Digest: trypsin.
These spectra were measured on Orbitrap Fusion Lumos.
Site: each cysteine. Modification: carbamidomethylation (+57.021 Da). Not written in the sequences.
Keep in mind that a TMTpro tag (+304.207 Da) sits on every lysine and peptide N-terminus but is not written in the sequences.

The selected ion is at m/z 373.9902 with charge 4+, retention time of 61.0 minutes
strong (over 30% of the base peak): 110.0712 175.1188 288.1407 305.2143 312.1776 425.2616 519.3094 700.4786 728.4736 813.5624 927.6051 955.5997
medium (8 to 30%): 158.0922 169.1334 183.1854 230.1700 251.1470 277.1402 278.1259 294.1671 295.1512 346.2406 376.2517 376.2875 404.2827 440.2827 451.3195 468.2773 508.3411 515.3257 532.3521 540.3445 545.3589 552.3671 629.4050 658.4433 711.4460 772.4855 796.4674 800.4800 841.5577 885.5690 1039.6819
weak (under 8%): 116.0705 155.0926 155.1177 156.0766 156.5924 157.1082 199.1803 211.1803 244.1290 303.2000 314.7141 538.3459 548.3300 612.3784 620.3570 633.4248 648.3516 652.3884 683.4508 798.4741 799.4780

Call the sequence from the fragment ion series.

At charge 4+, a precursor m/z of 373.9902 gives a neutral mass of 1491.932 Da.

y series, C-terminal residue first, counted from water plus a proton (19.018):
y1 175.1188: +156.1010 = R
y2 312.1776: +137.0588 = H
y3 425.2616: +113.0840 = L/I
y4 538.3459: +113.0843 = L/I
y5 652.3884: +114.0425 = N
Intact peptide (MH+) less the final y ion: 840.55 = a gap of unknown composition

With a proton (1.007) as the starting point, the b ladder from the N-terminus reads:
b1 376.2517: +375.2444 = A with the terminal +304.21
b2 532.3521: +156.1004 = R
b3 629.4050: +97.0529 = P
b4 728.4736: +99.0686 = V
b5 841.5577: +113.0841 = L/I
b6 955.5997: +114.0420 = N

Assigned peptide ARPVINILHR, theoretical mass 1491.932 Da. Telling L from I takes more than these masses.

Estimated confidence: 99%
What each peak is: [(175.12, "y1 +R"), (312.18, "y2 +H"), (156.59, "y2²⁺"), (425.26, "y3 +L"), (538.35, "y4 +I"), (652.39, "y5 +N"), (376.25, "b1 +A"), (532.35, "b2 +R"), (629.41, "b3 +P"), (728.47, "b4 +V"), (841.56, "b5 +I"), (955.60, "b6 +N"), (440.28, "b9³⁺ +ILH"), (157.11, "y1-H2O"), (158.09, "y1-NH3"), (294.17, "y2-H2O"), (295.15, "y2-NH3"), (515.33, "b2-NH3"), (612.38, "b3-NH3"), (711.45, "b4-NH3"), (700.48, "a4"), (813.56, "a5"), (927.61, "a6"), (110.07, "imm. H"), (305.21, "tag ion")]